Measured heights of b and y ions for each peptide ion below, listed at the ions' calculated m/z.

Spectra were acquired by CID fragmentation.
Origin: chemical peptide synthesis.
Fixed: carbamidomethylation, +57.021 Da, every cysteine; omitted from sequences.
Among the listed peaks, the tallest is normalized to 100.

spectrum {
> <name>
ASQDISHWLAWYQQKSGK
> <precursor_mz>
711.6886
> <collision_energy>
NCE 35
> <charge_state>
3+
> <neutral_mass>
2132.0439
291.166:5.0 y3
338.193:2.0 y6^2+
370.172:2.0 b7^2+
402.162:9.0 b4
419.261:10.0 y4
463.212:2.0 b8^2+
512.764:10.0 y8^2+
515.246:4.0 b5
519.754:2.0 b9^2+
547.320:9.0 y5
548.283:12.0 y9^2+
555.272:5.0 b10^2+
602.278:6.0 b6
604.825:6.0 y10^2+
648.312:9.0 b11^2+
675.378:15.0 y6
697.864:16.0 y11^2+
729.844:3.0 b12^2+
739.337:3.0 b7
766.394:16.0 y12^2+
793.873:4.0 b13^2+
809.910:72.0 y13^2+
838.442:24.0 y7
857.902:6.0 b14^2+
866.452:43.0 y14^2+
921.950:3.0 b15^2+
923.965:100.0 y15^2+
925.416:30.0 b8
965.466:8.0 b16^2+
987.995:38.0 y16^2+
993.977:5.0 b17^2+
1024.521:12.0 y8
1031.511:6.0 y17^2+
1038.500:8.0 b9
1095.558:12.0 y9
1109.537:17.0 b10
1208.642:2.0 y10
1295.617:6.0 b11
1394.722:1.0 y11
1586.739:1.0 b13
}

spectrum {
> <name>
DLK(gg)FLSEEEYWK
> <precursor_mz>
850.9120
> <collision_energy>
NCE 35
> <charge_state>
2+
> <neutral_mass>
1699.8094
333.192:9.0 y2
471.256:53.0 b3
474.245:1.0 b7^2+
485.711:2.0 y7^2+
496.255:14.0 y3
538.767:2.0 b8^2+
603.288:1.0 b9^2+
615.787:1.0 y9^2+
618.325:23.0 b4
625.298:12.0 y4
684.820:9.0 b10^2+
731.409:38.0 b5
736.856:95.0 y10^2+
754.341:17.0 y5
777.859:5.0 b11^2+
793.398:56.0 y11^2+
818.441:18.0 b6
883.383:18.0 y6
947.483:7.0 b7
970.415:84.0 y7
1076.526:7.0 b8
1083.499:55.0 y8
1205.568:9.0 b9
1230.568:100.0 y9
1368.632:13.0 b10
1472.706:2.0 y10
1554.711:11.0 b11
}

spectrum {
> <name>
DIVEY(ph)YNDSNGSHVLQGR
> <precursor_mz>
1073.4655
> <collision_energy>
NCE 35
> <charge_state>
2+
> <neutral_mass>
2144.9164
360.199:14.0 y3
457.229:4.0 b4
473.283:38.0 y4
484.257:1.0 y9^2+
572.352:19.0 y5
585.286:3.0 y11^2+
642.308:9.0 y12^2+
700.259:15.0 b5
709.410:23.0 y6
723.840:5.0 y13^2+
796.442:11.0 y7
837.328:5.0 b14^2+
845.354:27.0 y14^2+
853.464:26.0 y8
863.322:13.0 b6
909.876:14.0 y15^2+
957.899:12.0 b16^2+
959.410:31.0 y16^2+
967.507:18.0 y9
977.365:9.0 b7
986.410:2.0 b17^2+
1015.952:61.0 y17^2+
1054.539:100.0 y10
1092.392:17.0 b8
1169.566:19.0 y11
1179.424:4.0 b9
1283.609:24.0 y12
1293.467:6.0 b10
1350.489:4.0 b11
1437.521:2.0 b12
1446.672:30.0 y13
1574.579:11.0 b13
1673.648:29.0 b14
1689.702:7.0 y14
1786.732:20.0 b15
1818.744:2.0 y15
1914.791:12.0 b16
1917.813:2.0 y16
1971.812:4.0 b17
}